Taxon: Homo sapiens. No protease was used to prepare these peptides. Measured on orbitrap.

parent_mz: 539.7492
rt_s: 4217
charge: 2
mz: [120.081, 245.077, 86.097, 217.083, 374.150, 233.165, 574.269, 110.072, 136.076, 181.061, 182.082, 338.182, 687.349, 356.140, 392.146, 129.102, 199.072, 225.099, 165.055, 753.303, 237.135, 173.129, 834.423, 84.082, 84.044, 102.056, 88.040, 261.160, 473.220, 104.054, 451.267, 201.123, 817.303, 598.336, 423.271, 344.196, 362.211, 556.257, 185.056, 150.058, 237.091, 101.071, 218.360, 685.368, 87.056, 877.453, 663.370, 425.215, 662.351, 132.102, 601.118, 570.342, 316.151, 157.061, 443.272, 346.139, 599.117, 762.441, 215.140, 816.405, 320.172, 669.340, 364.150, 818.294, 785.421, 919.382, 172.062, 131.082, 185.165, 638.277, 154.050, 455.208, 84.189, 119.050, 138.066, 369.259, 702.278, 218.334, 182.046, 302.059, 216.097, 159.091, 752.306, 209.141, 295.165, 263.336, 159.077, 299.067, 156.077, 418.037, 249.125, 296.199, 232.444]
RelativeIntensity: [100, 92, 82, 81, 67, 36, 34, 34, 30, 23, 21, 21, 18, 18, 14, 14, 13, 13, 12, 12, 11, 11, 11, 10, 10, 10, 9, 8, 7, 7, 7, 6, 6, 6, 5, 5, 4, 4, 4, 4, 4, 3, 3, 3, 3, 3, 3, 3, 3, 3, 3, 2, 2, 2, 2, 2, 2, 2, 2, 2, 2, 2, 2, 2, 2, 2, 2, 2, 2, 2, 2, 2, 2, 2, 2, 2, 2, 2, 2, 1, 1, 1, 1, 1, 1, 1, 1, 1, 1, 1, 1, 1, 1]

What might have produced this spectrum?
DEFITVHSM
Posterior probability: 99%

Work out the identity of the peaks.
| m/z | ion |
|---|---|
| 120.081 | imm(F) |
| 245.077 | b2 |
| 86.097 | imm(L/I) |
| 217.083 | a2 |
| 374.150 | y3 |
| 233.165 | int FI-CO |
| 574.269 | y5 |
| 110.072 | imm(H) |
| 338.182 | int TVH |
| 687.349 | y6 |
| 356.140 | y3-H2O |
| 392.146 | b3 |
| 225.099 | int HS |
| 237.135 | int VH |
| 173.129 | int TV-CO |
| 834.423 | y7 |
| 84.044 | imm(E-H2O) |
| 102.056 | imm(E) |
| 88.040 | a1 |
| 261.160 | int FI |
| 473.220 | y4 |
| 104.054 | imm(M) |
| 451.267 | int ITVH |
| 201.123 | int TV |
| 344.196 | int FIT-H2O |
| 362.211 | int FIT |
| 556.257 | y5-H2O |
| 150.058 | y1 |
| 237.091 | y2 |
| 425.215 | int TVHS |
| 215.140 | int IT |
| 816.405 | y7-H2O |
| 320.172 | int TVH-H2O |
| 669.340 | y6-H2O |
| 364.150 | a3 |
| 455.208 | y4-H2O |
| 209.141 | int VH-CO |

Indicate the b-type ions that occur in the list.
b2 and b3.

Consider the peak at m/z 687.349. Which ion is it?
m/z 687.349 is identified as y6, representing the last 6 residues (ITVHSM), charge 1+.

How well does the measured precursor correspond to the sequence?
From the calculated m/z, 539.7473, an error of +3.5 ppm follows.